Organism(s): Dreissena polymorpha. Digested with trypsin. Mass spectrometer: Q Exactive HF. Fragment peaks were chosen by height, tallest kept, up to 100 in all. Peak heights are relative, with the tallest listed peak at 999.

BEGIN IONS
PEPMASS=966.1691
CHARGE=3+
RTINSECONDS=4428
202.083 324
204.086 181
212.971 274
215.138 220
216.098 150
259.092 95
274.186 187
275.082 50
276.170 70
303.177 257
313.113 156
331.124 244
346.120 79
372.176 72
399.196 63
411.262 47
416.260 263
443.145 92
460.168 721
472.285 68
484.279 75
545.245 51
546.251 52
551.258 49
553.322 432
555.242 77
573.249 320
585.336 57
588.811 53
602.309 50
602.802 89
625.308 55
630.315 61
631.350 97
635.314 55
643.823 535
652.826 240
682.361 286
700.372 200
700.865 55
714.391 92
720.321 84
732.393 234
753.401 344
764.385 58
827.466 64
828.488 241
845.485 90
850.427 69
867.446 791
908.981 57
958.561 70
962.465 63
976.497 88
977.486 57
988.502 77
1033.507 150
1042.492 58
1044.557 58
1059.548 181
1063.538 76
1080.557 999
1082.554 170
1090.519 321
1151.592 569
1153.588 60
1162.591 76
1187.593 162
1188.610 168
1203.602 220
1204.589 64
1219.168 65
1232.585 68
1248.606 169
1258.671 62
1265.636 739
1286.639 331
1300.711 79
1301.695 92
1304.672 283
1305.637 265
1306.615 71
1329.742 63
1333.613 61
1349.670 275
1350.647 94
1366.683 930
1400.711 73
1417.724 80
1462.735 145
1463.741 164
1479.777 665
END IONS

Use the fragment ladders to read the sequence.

Precursor m/z = 966.1691, charge = 3+, neutral mass = 2895.485 Da.

y ladder, read from the C-terminal end, beginning with water plus a proton (19.018):
y2 303.177: +284.159 = tentatively Q + R, order unknown
y3 416.260: +113.083 = L/I
y4 553.322: +137.062 = H
y5 682.361: +129.039 = E
y6 753.401: +71.040 = A
y7 867.446: +114.045 = N
y9 1080.557: +213.111 = tentatively G + R, or N + V, order unknown
y10 1151.592: +71.035 = A
y11 1265.636: +114.044 = N
y12 1366.683: +101.047 = T
y13 1479.777: +113.094 = L/I
MH+ - last y ion: 1416.72 = a gap, left open

b ladder, starting at 1.007 for a proton, read from the N-terminus:
b2 202.083: +201.076 = tentatively N + S, order unknown
b3 331.124: +129.041 = E
b4 460.168: +129.044 = E
b5 573.249: +113.081 = L/I
b6 720.321: +147.072 = F
b8 962.465: +242.144 = tentatively E + L/I, or K + N, order unknown
b9 1033.507: +71.042 = A
b10 1090.519: +57.012 = G
b11 1203.602: +113.083 = L/I
b13 1417.724: +214.122 = tentatively L/I + T, order unknown

Partial sequence: {201.076}EELF{242.144}AGL{214.122}LTNA{213.111}NAEHL{284.159}. I and L are not distinguished.

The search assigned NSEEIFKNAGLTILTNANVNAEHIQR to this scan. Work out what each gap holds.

The gap of 201.076 is NS, calculated 201.075.
The gap of 242.144 is KN, calculated 242.138.
The gap of 214.122 is TI, calculated 214.132.
The gap of 213.111 is NV, calculated 213.111.
The gap of 284.159 is QR, calculated 284.160.
Calculated mass 2895.484 Da; observed 2895.485 Da.

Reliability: 0.99
Identified fragments: 202.083 (b2), 215.138 (int(LT)), 216.098 (int(TN)), 259.092 (int(EE)), 276.170 (int(FK)), 303.177 (y2), 313.113 (b3-H2O), 331.124 (b3), 372.176 (int(EEI)), 416.260 (y3), 443.145 (b4-NH3), 460.168 (b4), 553.322 (y4), 555.242 (b5-H2O), 573.249 (b5), 602.309 (b11(2+)), 643.823 (b12-H2O(2+)), 652.826 (b12(2+)), 682.361 (y5), 700.372 (b13-H2O(2+)), 700.865 (b13-NH3(2+)), 720.321 (b6), 753.401 (y6), 850.427 (y7-NH3), 867.446 (y7), 908.981 (b17(2+)), 962.465 (b8), 1033.507 (b9), 1063.538 (y9-NH3), 1080.557 (y9), 1090.519 (b10), 1151.592 (y10), 1203.602 (b11), 1219.168 (y22(2+)), 1248.606 (y11-NH3), 1265.636 (y11), 1286.639 (b12-H2O), 1304.672 (b12), 1349.670 (y12-NH3), 1366.683 (y12), 1400.711 (b13-NH3), 1417.724 (b13), 1462.735 (y13-NH3), 1463.741 (y13-NH3 13C), 1479.777 (y13)